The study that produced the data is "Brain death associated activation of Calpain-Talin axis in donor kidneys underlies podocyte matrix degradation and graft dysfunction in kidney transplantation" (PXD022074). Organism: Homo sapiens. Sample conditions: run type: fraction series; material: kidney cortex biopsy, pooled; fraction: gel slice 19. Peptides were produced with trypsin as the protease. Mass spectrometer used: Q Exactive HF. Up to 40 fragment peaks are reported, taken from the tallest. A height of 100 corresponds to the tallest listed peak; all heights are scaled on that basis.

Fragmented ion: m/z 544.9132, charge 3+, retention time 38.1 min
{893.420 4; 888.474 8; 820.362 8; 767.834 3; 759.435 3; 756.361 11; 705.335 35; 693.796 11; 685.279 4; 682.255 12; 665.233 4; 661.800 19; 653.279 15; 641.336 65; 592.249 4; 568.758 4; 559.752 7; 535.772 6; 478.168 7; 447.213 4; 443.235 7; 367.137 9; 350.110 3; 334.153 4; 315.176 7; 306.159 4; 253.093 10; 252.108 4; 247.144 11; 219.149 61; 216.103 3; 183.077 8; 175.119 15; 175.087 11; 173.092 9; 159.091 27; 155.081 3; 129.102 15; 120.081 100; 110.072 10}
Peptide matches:
- VFWENHDPTQGM[+15.9949]R | very likely
Molecular formula: C71H101N21O22S; Precursor error: +1.6 ppm; Cleavages seen: 4 of 12; Source protein: Mitochondrial peptide methionine sulfoxide reductase (MSRA, Q9UJ68); Protein's organism: Homo sapiens
Peak identities: immonium H 110.072, immonium F 120.081, immonium W 159.091, y(1) 175.119, a(2) 219.149, b(2) 247.144, internal NH 252.108, internal HD 253.093, internal FW-CO 306.159, y(3)-CH4SO 315.176, internal FW 334.153, internal NHD 367.137, y(4)-CH4SO 443.235, y(10)-NH3^2 592.249, y(6)-CH4SO 641.336, y(11)-CH4SO^2 661.800, y(11)-NH3^2 685.279, y(11)^2 693.796, y(6) 705.335, y(7)-CH4SO 756.361, y(7) 820.362, y(8)-CH4SO 893.420